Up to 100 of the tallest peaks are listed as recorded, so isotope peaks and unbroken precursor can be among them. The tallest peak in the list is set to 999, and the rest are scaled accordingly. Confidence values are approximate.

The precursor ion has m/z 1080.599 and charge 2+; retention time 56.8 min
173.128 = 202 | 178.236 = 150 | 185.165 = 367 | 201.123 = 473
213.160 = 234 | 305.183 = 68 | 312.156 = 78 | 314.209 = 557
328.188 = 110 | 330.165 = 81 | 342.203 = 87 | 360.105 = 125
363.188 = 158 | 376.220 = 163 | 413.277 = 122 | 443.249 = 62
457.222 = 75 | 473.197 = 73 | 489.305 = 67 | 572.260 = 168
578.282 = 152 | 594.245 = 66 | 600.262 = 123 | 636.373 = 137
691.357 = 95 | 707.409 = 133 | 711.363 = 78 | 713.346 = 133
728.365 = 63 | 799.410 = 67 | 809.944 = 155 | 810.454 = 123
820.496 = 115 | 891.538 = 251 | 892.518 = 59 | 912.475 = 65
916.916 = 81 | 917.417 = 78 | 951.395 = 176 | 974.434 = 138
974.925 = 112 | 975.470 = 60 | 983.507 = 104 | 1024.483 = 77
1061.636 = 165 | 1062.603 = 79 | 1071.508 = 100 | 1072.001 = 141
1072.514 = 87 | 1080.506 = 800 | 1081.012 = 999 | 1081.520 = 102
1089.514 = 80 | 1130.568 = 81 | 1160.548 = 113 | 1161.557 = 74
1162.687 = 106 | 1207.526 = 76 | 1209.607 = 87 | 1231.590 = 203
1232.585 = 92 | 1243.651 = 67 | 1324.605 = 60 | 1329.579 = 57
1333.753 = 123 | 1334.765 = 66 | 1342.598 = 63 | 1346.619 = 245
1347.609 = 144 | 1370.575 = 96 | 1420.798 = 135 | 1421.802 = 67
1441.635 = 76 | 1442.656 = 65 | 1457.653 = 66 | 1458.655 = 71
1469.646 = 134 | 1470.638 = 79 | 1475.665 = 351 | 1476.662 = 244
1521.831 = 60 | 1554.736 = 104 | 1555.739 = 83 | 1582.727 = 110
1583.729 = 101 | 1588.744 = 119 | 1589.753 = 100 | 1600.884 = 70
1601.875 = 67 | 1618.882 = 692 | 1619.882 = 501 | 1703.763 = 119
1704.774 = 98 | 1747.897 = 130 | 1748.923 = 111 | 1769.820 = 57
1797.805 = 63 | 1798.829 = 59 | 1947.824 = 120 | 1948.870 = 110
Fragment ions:
1618.88,y17
314.21,b3
1619.88,y17 iso1
201.12,b2
891.54,y9
173.13,a2
1061.64,y11
376.22,y4
809.94,y17(2+)
636.37,y6
1420.80,y15
707.41,y7
1333.75,y14
413.28,b4
820.50,y8
1162.69,y12
342.20,internal LVE
1600.88,y17-H2O
305.18,y3
1601.88,y17-H2O iso1
489.31,y5
1421.80,y15 iso1
1334.77,y14 iso1
1521.83,y16
Sequence: TVLVEPTSGNTGIALAFIAASK
Confidence: firm
Chemical formula: C97H162N24O31 | Calculated monoisotopic mass: 2159.1838 Da | Explained intensity: 32% | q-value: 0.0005 | Observed mass: 2159.183 Da | Order not fixed by the main ion series: T1-V2, G9-N10, G12-I13, A20-K22

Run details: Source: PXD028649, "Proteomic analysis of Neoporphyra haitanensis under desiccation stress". The origin of the sample is Pyropia haitanensis. Recorded for this sample: material: thalli; treatment: desiccation to 5% relative water content. Digestion protease: trypsin. Tandem mass spectra were obtained on Orbitrap Fusion Lumos by means of HCD fragmentation.